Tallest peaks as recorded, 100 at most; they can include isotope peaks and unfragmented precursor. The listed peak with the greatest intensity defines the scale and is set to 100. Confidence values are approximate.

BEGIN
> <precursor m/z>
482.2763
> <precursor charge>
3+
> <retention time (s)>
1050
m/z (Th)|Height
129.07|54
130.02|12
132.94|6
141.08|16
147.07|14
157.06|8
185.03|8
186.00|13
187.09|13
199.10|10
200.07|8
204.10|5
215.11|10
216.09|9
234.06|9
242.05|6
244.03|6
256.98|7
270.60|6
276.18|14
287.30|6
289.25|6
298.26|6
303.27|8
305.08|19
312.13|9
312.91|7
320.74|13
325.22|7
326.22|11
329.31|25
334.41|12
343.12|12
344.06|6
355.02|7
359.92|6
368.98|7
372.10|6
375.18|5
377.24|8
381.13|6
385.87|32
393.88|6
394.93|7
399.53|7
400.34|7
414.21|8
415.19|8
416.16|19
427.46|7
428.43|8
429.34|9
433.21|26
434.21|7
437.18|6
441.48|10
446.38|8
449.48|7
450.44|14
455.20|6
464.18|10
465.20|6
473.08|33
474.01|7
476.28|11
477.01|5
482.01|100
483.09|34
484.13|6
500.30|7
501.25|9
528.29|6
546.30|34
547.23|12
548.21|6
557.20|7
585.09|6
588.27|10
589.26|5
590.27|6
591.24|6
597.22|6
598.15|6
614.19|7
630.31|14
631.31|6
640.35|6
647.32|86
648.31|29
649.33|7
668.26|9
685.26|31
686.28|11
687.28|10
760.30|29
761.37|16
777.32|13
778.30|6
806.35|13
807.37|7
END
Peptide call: [Carbamidomethyl]-KKDQGAITLQASK (confidence 0.70) or K[Carbamidomethyl]KDQGAITLQASK (confidence 0.10) or KKD[Carbamidomethyl]QGAITLQASK (confidence 0.10)
Too few site-determining ions to place the modification firmly.
Protein: Profilin (A0A913XEW5) | Protein positions: 95-107 | Measured neutral mass: 1443.807 Da
Peak identities (first sequence):
- 147.07: y1
- 234.06: y2
- 305.08: y3
- 433.21: y4
- 546.30: y5
- 647.32: y6
- 760.30: y7
- 186.00: b1
- 215.11: b3^2
- 557.20: b4
- 614.19: b5
- 685.26: b6
- 343.12: b6^2
- 450.44: b8^2
- 129.07: y1-H2O
- 415.19: y4-H2O
- 528.29: y5-H2O
- 416.16: y8^2 or y4-NH3
- 630.31: y12^2 or y6-NH3
- 434.21: y4 isotope
- 547.23: y5 isotope
- 648.31: y6 isotope
- 686.28: b6 isotope
- 761.37: y7 isotope

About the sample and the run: The specimen is from Exaiptasia diaphana. The sample: material: host tissue fraction (symbionts removed). Proteolysis was carried out with trypsin. The peptide ions were fragmented by HCD; the mass spectrometer was Orbitrap Fusion Lumos. Fragment tolerance: 0.5 m/z.